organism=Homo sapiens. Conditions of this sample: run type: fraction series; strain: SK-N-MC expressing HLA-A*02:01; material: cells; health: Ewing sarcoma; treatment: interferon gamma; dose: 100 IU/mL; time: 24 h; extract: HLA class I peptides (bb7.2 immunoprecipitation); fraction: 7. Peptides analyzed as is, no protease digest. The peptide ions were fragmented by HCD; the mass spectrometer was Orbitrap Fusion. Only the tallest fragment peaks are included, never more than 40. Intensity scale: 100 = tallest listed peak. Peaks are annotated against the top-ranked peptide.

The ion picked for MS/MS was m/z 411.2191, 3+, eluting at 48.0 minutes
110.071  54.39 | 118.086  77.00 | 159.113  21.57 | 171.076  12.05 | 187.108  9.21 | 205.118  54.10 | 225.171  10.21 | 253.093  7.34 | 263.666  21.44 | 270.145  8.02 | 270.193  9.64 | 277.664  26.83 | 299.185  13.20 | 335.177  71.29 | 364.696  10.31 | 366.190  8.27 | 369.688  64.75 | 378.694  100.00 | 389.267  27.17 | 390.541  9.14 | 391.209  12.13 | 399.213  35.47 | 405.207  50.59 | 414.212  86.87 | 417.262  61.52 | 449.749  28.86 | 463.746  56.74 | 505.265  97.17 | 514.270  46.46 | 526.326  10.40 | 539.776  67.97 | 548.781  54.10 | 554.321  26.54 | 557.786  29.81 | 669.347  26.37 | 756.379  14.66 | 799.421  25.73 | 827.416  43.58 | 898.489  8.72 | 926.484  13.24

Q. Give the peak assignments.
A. 110.071: imm H, 118.086: y1+, 187.108: y2-H2O+, 205.118: y2+, 253.093: internal HD, 270.193: b2+, 277.664: b4++, 335.177: b5++, 369.688: b6-H2O++, 378.694: b6++, 389.267: a3+, 405.207: b7-H2O++, 414.212: b7++, 417.262: b3+, 463.746: b8++, 505.265: b9-H2O++, 514.270: b9++, 526.326: a4+, 548.781: b10-H2O++, 554.321: b4+, 557.786: b10++, 669.347: b5+, 756.379: b6+, 799.421: a7+, 827.416: b7+, 898.489: a8+, 926.484: b8+

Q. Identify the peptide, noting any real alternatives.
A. RLFHDSAVTSV, confident

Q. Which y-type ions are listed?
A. y1 and y2.